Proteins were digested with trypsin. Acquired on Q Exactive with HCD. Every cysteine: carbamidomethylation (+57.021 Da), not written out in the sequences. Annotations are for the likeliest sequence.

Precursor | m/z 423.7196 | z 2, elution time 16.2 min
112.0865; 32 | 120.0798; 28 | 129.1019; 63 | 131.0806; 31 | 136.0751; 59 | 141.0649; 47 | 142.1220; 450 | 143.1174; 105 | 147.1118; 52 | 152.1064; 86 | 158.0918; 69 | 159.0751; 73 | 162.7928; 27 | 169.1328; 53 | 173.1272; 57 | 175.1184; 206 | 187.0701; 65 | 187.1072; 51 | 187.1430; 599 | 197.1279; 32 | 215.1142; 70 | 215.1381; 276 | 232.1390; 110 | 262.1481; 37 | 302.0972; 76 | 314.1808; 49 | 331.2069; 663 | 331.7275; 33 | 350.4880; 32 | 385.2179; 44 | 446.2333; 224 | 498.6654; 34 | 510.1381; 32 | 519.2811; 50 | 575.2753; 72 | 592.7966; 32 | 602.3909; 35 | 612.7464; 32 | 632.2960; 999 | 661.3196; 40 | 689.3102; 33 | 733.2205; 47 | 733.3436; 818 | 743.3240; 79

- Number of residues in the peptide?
  Residue count: 8.

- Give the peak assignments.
  175.12 [y1 +R], 232.14 [y2 +G], 331.21 [y3 +V], 446.23 [y4 +D], 575.28 [y5 +E], 632.30 [y6 +G], 733.34 [y7 +T], 215.14 [b2 +IT], 158.09 [y1-NH3], 215.11 [y2-NH3], 314.18 [y3-NH3], 197.13 [b2-H2O], 187.14 [a2], 131.08 [internal-TG-CO], 141.06 [internal-TG-H2O], 159.08 [internal-TG], 187.07 [internal-GE], 302.10 [internal-GED], 112.09 [Imm-R-NH3]

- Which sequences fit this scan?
  ITGEDVGR (confidence 99%)

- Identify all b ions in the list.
  b2.

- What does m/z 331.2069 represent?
  The peak at m/z 331.2069 is assigned to y3, which represents the last 3 residues (VGR), charge 1+.